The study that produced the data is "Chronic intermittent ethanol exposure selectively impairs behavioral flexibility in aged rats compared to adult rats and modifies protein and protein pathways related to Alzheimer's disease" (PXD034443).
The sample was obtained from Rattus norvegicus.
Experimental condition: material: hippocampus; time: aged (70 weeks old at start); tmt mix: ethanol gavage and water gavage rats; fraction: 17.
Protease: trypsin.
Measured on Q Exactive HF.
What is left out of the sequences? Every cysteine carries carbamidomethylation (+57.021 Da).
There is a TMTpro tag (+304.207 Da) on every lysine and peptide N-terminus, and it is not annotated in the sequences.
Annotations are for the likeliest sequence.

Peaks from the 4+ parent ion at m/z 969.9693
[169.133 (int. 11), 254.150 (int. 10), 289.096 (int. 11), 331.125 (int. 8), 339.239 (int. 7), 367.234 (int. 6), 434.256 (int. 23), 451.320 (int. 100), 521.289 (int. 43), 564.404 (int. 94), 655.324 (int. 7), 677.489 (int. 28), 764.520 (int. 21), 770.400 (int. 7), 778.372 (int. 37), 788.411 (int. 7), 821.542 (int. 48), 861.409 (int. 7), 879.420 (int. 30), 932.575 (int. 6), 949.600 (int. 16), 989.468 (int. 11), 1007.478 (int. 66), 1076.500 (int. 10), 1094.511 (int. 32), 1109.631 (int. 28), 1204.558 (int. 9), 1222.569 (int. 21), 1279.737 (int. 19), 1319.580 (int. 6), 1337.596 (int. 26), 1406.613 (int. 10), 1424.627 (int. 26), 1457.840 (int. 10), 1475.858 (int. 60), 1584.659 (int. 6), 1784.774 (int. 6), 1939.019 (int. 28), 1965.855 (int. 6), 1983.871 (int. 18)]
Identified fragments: y1 (451.320), y2 (564.404), b6 (1007.478), y11 (1475.858), y5 (821.542), b2 (521.289), b4 (778.372), b7 (1094.511), b5 (879.420), y7 (1109.631), y3 (677.489), b10 (1424.627), b9 (1337.596), b1 (434.256), y4 (764.520), b8 (1222.569), y9 (1279.737), b15 (1983.871), y6 (949.600), b6-H2O (989.468), internal CQ (289.096), internal PVG (254.150), y11-H2O (1457.840), b7-H2O (1076.500), b10-H2O (1406.613), b8-H2O (1204.558), internal SQD (331.125), internal PVGLCQ (655.324), b5-H2O (861.409), b15-H2O (1965.855), internal PVGL (367.234), b9-H2O (1319.580), y6-NH3 (932.575), b11 (1584.659), b13 (1784.774)
Plausible peptides:
  ESPCTQSQDSCSLQASDSEPVGLCQGSLIK | confident, 99%
Mods: only the fixed ones
Formula: C146[13C]14H264N40[15N]4O60S3
Error: +0.2 ppm
Share of listed intensity explained: 93%
Bonds covered: 21 of 29
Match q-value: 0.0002
Observed mass: 3875.848 Da
Order taken from the database: P3-C4, S12-L13, Q14-A15, S16-E19, P20-V21, G22-L23